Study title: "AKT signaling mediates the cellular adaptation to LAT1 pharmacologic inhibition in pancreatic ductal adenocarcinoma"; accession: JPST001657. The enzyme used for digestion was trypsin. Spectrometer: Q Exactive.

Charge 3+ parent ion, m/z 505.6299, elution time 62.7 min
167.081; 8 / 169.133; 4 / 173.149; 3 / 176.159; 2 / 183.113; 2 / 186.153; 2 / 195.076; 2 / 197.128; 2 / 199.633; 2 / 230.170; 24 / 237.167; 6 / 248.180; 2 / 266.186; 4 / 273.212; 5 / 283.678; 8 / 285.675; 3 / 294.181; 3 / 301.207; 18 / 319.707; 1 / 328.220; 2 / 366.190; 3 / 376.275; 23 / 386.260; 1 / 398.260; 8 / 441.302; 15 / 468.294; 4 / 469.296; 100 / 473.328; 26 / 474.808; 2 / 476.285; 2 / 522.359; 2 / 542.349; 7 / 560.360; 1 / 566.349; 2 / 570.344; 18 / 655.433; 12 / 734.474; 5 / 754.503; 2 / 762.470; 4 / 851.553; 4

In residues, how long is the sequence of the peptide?
It has 10 residues.

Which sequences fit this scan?
[TMT6plex]-APAPPVLS[Phospho]PK[TMT6plex]
Match confidence: 99%

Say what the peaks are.
* 169.133 = int PV-CO
* 197.128 = int PV
* 230.170 = tag ion
* 237.167 = y2^2
* 273.212 = a1
* 294.181 = int PPV
* 301.207 = b1
* 328.220 = y4-H3PO4^2
* 376.275 = y1
* 398.260 = b2
* 441.302 = a3
* 469.296 = b3
* 473.328 = y2
* 474.808 = y7-H3PO4^2
* 542.349 = y3-H3PO4
* 566.349 = b4
* 655.433 = y4-H3PO4
* 734.474 = a6
* 754.503 = y5-H3PO4
* 762.470 = b6
* 851.553 = y6-H3PO4